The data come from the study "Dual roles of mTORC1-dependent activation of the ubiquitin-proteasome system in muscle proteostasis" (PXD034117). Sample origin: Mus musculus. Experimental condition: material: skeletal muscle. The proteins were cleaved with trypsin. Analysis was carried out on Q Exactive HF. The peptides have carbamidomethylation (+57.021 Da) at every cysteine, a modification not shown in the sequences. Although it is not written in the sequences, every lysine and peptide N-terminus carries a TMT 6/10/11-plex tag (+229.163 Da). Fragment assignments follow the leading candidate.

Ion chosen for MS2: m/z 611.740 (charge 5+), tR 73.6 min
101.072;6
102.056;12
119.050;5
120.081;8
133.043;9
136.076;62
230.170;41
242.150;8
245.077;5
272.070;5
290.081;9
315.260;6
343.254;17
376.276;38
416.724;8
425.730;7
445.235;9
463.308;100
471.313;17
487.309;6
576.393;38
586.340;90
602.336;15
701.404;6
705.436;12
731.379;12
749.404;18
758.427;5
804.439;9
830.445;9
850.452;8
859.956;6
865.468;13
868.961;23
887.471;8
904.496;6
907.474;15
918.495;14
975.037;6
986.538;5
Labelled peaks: y1 +K = 376.276, y2 +S = 463.308, y3 +I = 576.393, y4 +E = 705.436, y5 +C = 865.468, b1 +L = 343.254, b2 +Q = 471.313, b3 +D = 586.340, b4 +Y = 749.404, b5 +T = 850.452, b6 +G = 907.474, b10²⁺ = 804.439, b11²⁺ +E = 868.961, b12²⁺ +V = 918.495, b13²⁺ +I = 975.037, b11-H2O²⁺ = 859.956, a1 = 315.260, int(LQ) = 242.150, int(DE) = 245.077, int(CE-H2O) = 272.070, int(CE) = 290.081, int(EK) = 487.309, int(EKD) = 602.336, int(VEKD) = 701.404, int(EKDE) = 731.379, imm. Q = 101.072, imm. E = 102.056, imm. C(cam) = 133.043, imm. Y = 136.076, tag ion = 230.170
Suggested sequence: LQDYTGVEKDEVILQCEISK
Estimated probability: 0.99
Modifications: only the fixed ones
Formula: C126[13C]12H227N28[15N]3O43S
Calculated mass: 3053.6563 Da
Share of listed intensity explained: 90%
Cleavages seen: 15 of 19
Protein: Titin (Ttn, A2ASS6)
Protein's organism: Mus musculus
Order taken from the database: V7-D10, L14-Q15